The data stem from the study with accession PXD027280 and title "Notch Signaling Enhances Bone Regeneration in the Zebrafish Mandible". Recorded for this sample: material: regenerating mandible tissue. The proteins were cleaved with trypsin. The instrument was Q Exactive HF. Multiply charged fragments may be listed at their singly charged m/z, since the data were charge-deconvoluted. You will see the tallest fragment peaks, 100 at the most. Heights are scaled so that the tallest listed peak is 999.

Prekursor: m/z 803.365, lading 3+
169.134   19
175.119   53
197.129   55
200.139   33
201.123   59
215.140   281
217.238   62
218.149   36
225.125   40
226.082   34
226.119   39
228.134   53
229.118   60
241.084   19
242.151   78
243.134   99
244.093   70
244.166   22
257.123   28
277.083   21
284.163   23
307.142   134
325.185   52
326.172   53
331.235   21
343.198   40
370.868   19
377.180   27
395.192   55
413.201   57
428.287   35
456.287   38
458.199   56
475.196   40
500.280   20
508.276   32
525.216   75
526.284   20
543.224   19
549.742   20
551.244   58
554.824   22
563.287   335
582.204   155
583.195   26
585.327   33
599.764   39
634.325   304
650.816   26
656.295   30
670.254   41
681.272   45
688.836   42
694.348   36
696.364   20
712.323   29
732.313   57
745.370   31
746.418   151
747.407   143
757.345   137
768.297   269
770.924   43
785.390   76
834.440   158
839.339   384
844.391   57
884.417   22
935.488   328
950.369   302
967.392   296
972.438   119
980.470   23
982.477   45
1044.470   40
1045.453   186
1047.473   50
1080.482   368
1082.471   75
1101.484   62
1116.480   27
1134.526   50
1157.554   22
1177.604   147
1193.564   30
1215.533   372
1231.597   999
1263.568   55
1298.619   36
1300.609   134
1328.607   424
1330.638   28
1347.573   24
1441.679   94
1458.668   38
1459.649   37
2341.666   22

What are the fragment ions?
m/z 307.142: y2+
m/z 582.204: y4+
m/z 681.272: y5+
m/z 768.297: y6+
m/z 839.339: y7+
m/z 967.392: y8+
m/z 1080.482: y9+
m/z 1193.564: y10+
m/z 757.345: b7+
m/z 844.391: b8+
m/z 972.438: b9+
m/z 1101.484: b10+
m/z 551.244: b10++
m/z 1215.533: b11+
m/z 1328.607: b12+
m/z 1441.679: b13+
m/z 785.390: b14++
m/z 950.369: y8-NH3+
m/z 475.196: y8-H2O++
m/z 656.295: b12-NH3++
m/z 1300.609: a12+
m/z 458.199: int DREG

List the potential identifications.
  VADREGESQENIIQASVC[Carbamidomethyl]DC[Carbamidomethyl]K: 99%

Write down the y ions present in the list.
y2, y4, y5, y6, y7, y8, y9 and y10.